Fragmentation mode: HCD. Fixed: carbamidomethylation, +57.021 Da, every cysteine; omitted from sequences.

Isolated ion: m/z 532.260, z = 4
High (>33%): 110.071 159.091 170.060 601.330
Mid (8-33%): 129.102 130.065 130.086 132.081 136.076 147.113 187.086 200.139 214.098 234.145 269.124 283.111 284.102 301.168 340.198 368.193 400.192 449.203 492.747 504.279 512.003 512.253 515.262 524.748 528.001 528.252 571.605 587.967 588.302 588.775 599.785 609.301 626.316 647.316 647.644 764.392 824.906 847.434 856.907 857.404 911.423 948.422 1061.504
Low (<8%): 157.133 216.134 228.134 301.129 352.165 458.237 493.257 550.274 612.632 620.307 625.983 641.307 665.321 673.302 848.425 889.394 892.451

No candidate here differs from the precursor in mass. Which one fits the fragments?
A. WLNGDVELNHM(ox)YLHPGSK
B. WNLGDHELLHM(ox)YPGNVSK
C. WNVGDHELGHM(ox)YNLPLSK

B, WNLGDHELLHM(ox)YPGNVSK.

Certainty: 0.99
Matched peaks:
ion	m/z
imm H	110.071
y_1-H2O	129.102
y_1-NH3	130.086
imm Y	136.076
y_1	147.113
imm W	159.091
int NL-CO	200.139
y_2-H2O	216.134
int NL	228.134
y_2	234.145
int PGN	269.124
b_2-NH3	284.102
b_2	301.129
y_6(2+)	301.168
int PGNV	368.193
y_9-CH4SO(2+)	492.747
y_5	504.279
y_9(2+)	524.748
prec-NH3(4+)	528.001
prec-NH3(4+) 13C	528.252
y_15(3+)	571.605
b_10-NH3(2+)	599.785
y_6	601.330
y_16(3+)	609.301
y_17(3+)	647.316
b_11-NH3(2+)	673.302
y_7	764.392
y_15-CH4SO(2+)	824.906
y_8-CH4SO	847.434
y_15(2+)	856.907
y_15(2+) 13C	857.404
y_8	911.423
b_8-NH3	948.422
b_9-NH3	1061.504